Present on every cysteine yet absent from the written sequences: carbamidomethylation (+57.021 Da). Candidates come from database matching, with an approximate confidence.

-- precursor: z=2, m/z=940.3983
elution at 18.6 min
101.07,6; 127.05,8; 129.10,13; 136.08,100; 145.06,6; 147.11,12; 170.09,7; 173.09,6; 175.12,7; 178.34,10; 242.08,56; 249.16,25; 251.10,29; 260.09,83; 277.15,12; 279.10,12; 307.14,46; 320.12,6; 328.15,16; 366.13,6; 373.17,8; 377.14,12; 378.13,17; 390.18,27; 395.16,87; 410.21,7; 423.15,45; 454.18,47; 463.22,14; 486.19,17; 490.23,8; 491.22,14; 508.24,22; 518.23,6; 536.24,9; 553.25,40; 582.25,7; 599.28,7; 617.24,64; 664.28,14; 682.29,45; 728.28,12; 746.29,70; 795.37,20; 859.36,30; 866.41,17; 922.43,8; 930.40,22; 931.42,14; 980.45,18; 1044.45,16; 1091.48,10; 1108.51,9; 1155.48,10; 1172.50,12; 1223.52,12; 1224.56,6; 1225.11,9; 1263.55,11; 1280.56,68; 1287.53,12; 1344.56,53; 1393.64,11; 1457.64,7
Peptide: GSDYIGDQNAIEYM(+15.99)CK
Probability: 99%
Modifications: oxidation on M14; Monoisotopic mass: 1878.7764 Da; Precursor error: +3.0 ppm; Bond coverage: 14 of 15; Source protein: Succinate dehydrogenase flavoprotein subunit (VC_2089, Q9KQB1); Organism: Vibrio cholerae; Neutral mass: 1878.782 Da; Order not shown by the fragments: G1-S2
Ions assigned: 147.11 = y1 +K, 307.14 = y2 +C, 454.18 = y3 +M(+15.99), 617.24 = y4 +Y, 746.29 = y5 +E, 859.36 = y6 +I, 930.40 = y7 +A, 1044.45 = y8 +N, 1172.50 = y9 +Q, 1287.53 = y10 +D, 1344.56 = y11 +G, 1457.64 = y12 +I, 145.06 = b2 +GS, 260.09 = b3 +D, 423.15 = b4 +Y, 536.24 = b5 +I, 1263.55 = b12, 129.10 = y1-18, 390.18 = y3-64, 553.25 = y4-64, 682.29 = y5-64, 728.28 = y5-18, 795.37 = y6-64, 866.41 = y7-64, 980.45 = y8-64, 1108.51 = y9-64, 1155.48 = y9-17, 1280.56 = y11-64, 664.28 = y11-17^2, 1393.64 = y12-64, 127.05 = b2-18, 242.08 = b3-18, 518.23 = b5-18, 395.16 = a4, 508.24 = a5, 249.16 = int. YI-28, 251.10 = int. DY-28, 277.15 = int. YI, 279.10 = int. DY, 366.13 = int. SDY, 101.07 = imm(Q), 136.08 = imm(Y)

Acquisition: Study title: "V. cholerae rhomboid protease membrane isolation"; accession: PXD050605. organism=Vibrio cholerae O1 biovar El Tor str. N16961. Membrane fractions of Vibrio cholerae wild type, a glpG deletion mutant and an rssP insertion mutant were compared by label-free proteomics. The aim was to find proteins that need the rhomboid proteases GlpG or RssP for membrane localization. Cells lysed by French Press, membranes pelleted by ultracentrifugation, SDS-PAGE gel cut into 10 bands, in-gel trypsin digestion, nanoLC-MS/MS on Orbitrap Fusion Lumos, data-dependent acquisition. Digestion protease: trypsin. Tandem mass spectra were obtained on Orbitrap Fusion Lumos.